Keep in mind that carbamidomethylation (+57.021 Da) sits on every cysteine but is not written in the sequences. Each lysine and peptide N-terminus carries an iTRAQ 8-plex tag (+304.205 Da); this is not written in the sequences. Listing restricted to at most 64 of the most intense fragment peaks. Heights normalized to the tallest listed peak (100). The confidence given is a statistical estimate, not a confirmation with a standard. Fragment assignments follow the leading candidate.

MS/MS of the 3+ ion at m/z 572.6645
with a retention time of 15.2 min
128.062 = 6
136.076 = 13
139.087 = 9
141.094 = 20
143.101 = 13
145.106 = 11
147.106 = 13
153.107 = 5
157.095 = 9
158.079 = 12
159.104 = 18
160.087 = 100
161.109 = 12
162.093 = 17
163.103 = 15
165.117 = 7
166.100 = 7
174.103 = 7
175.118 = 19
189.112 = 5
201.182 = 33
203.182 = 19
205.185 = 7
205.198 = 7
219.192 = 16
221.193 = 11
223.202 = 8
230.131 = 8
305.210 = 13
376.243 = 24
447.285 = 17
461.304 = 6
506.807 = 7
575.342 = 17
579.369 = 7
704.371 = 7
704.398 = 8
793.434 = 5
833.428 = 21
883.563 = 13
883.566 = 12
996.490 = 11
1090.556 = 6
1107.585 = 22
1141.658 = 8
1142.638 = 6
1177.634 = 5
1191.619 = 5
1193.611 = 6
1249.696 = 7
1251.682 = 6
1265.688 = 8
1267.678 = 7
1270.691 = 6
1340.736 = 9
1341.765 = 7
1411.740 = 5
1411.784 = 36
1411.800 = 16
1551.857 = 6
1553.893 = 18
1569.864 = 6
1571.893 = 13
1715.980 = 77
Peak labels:
- 175.118: y1 +R
- 883.566: y4 +YIK
- 506.807: y5^2 +E
- 1141.658: y6 +E
- 1340.736: y8 +AQ
- 376.243: b1 +A
- 447.285: b2 +A
- 575.342: b3 +Q
- 704.398: b4 +E
- 833.428: b5 +E
- 996.490: b6 +Y
- 1251.682: y7-H2O
- 1715.980: p
- 136.076: imm(Y)
- 305.210: whole tag
Proposed peptide: AAQEEYIKR
Confidence in the match: 99%
Chemical formula: C62[13C]14H126N20[15N]2O22 | Precursor mass error: -6.4 ppm | Matched intensity: 30% | Cleavages seen: 7 of 8 | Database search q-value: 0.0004 | Observed mass: 1714.972 Da

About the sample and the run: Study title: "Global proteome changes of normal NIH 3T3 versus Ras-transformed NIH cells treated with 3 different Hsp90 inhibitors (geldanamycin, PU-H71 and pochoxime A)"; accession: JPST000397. Organism of origin: Mus musculus. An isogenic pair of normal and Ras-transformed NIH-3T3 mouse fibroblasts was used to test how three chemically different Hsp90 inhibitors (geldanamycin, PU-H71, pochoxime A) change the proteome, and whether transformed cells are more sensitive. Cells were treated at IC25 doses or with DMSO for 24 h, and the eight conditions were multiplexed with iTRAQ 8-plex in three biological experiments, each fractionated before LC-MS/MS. The sample: material: cultured fibroblast cells; time: 24 h treatment; medium: DMEM with 10% fetal bovine serum; mixed in run: normal NIH-3T3 and Ras-transformed NIH-3T3 cells treated with vehicle (DMSO), geldanamycin, PU-H71 or pochoxime A. Digestion of the proteins employed trypsin. Instrument of acquisition: TripleTOF 5600.